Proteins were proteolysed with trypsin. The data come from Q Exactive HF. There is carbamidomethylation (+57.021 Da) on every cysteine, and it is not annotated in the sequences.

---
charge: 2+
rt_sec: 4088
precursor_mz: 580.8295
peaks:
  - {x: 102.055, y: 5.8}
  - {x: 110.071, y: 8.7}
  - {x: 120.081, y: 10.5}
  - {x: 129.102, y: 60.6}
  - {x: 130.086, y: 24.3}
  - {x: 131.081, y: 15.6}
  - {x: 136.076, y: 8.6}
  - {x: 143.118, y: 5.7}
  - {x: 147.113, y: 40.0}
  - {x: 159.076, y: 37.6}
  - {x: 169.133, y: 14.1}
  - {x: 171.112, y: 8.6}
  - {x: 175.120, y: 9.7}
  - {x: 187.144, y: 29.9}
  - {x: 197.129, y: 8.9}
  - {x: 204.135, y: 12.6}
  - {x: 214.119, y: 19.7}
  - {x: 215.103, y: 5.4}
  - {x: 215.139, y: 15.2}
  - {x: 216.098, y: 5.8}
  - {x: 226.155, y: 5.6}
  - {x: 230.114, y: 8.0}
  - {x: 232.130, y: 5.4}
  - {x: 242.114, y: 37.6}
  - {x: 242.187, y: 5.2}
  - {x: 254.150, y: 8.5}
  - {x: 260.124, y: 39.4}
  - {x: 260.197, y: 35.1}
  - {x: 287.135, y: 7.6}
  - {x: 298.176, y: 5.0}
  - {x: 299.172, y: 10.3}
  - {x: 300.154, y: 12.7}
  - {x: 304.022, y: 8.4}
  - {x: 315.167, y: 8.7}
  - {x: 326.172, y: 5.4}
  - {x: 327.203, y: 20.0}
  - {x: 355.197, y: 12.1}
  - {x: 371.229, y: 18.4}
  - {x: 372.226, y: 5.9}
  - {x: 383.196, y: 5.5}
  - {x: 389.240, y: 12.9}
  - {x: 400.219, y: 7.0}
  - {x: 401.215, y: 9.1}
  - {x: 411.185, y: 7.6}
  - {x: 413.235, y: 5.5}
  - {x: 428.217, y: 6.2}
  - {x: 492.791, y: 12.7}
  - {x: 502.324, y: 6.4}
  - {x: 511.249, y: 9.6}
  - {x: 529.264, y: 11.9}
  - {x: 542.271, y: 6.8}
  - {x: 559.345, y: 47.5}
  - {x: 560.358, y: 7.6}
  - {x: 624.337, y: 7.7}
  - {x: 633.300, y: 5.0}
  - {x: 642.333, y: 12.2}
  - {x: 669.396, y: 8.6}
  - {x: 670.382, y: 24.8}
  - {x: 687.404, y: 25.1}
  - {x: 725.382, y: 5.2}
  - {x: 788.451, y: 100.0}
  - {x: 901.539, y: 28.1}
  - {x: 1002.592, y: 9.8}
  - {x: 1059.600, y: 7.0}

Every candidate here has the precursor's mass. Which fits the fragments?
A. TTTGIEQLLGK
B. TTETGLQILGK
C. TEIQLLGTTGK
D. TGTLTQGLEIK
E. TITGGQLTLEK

Answer: D

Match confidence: firm
Peak assignments:
102.06,E immonium
129.10,y1-H2O+
130.09,y1-NH3+
131.08,a2+
143.12,int(GL-CO)
147.11,y1+
159.08,b2+
171.11,int(GL)
187.14,int(TL-CO)
197.13,int(TL-H2O)
215.14,int(TL)
230.11,int(TQ)
232.13,a3+
242.11,b3-H2O+
242.19,y2-H2O+
260.12,b3+
260.20,y2+
287.14,int(TQG)
299.17,int(QGL)
300.15,int(GLE)
355.20,b4-H2O+
371.23,y3-H2O+
389.24,y3+
400.22,int(LTQG)
428.22,int(QGLE)
492.79,y9-H2O++
502.32,y4+
559.35,y5+
669.40,y6-H2O+
670.38,y6-NH3+
687.40,y6+
788.45,y7+
901.54,y8+
1002.59,y9+
1059.60,y10+